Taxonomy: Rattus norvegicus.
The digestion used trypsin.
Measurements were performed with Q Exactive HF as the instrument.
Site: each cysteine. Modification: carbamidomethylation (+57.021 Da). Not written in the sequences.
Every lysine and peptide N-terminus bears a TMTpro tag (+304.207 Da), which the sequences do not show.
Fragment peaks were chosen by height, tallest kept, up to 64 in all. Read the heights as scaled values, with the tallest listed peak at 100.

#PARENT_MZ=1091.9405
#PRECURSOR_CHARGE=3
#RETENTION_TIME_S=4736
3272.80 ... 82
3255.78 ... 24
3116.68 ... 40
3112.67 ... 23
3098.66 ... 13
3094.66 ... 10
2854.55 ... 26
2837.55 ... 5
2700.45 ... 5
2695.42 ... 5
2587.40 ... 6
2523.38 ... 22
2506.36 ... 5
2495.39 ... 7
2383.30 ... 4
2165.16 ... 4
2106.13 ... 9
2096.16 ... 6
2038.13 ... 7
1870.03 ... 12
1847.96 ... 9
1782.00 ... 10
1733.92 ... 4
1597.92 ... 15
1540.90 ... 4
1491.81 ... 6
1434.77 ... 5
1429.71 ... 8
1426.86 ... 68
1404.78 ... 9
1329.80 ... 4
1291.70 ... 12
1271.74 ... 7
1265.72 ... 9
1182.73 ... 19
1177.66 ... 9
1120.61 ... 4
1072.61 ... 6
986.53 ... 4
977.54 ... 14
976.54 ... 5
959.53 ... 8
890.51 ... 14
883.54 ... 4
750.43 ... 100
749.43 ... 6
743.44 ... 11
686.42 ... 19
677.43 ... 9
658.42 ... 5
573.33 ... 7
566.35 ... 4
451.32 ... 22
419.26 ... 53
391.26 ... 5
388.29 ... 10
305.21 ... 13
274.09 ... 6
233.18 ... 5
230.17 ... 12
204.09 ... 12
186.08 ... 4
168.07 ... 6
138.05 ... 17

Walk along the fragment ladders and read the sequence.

Neutral mass 3272.800 Da (precursor m/z 1091.9405, 3+).

We read the y series from the C-terminus, starting from water plus a proton (19.018):
y1 451.32: +432.30 = K(+304.21)
y2 566.35: +115.03 = D
y4 750.43: +184.08 = a gap, perhaps P + S
y5 1182.73: +432.30 = K(+304.21)
y6 1329.80: +147.07 = F
y7 1426.86: +97.06 = P
y8 1540.90: +114.04 = N
y9 1597.92: +57.02 = G
y 1870.03: +272.11 = an unassigned stretch
MH+ exceeds the last y ion by 1403.78, corresponding to an unassigned stretch

Stepping through the b ions from the N-terminus, beginning from a proton (1.007):
b1 419.26: +418.25 = N with the terminal +304.21
b3 573.33: +154.07 = a gap, perhaps G + P
b4 686.42: +113.09 = L/I
b5 743.44: +57.02 = G
b6 890.51: +147.07 = F
b7 977.54: +87.03 = S
b9 1177.66: +200.12 = a gap, perhaps L/I + S, or T + V
b 1291.70: +114.04 = a gap consistent with N, or G + G
b 1404.78: +113.08 = L/I
b 1491.81: +87.03 = S
b 1733.92: +242.11 = a gap, perhaps E + L/I, or N + Q
b 1847.96: +114.04 = N

Between the cleavages of b 1491.81 and y 1597.92, by the precursor mass: 185.08 = a gap, perhaps A + N, or G + Q

The steps fix N[gap 154.07]LGFS[gap 200.12][gap 114.04]LS[gap 185.08]GNPFK[gap 184.08]DK, where a mass stands for residues that they leave open. Read L as L or I.

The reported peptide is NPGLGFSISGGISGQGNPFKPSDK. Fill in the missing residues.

154.07: PG, 154.074 by calculation
200.12: IS, 200.116 by calculation
114.04: GG, 114.043 by calculation
185.08: GQ, 185.080 by calculation
184.08: PS, 184.085 by calculation
Total: 3272.798 Da calculated, 3272.800 Da from the precursor.

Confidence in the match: 0.99
What each peak is: 305.21 = cleaved tag, 391.26 = a1, 419.26 = b1, 451.32 = y1, 566.35 = y2, 573.33 = b3, 658.42 = a4, 677.43 = internal PFK, 686.42 = b4, 743.44 = b5, 750.43 = y4, 890.51 = b6, 959.53 = b7-H2O, 976.54 = internal PFKPSD, 977.54 = b7, 1072.61 = b8-H2O, 1177.66 = b9, 1182.73 = y5, 1291.70 = b11, 1329.80 = y6, 1404.78 = b12, 1426.86 = y7, 1491.81 = b13, 1540.90 = y8, 1597.92 = y9, 1733.92 = b16, 1847.96 = b17, 1870.03 = y12, 2506.36 = b20-H2O, 2837.55 = y23-H2O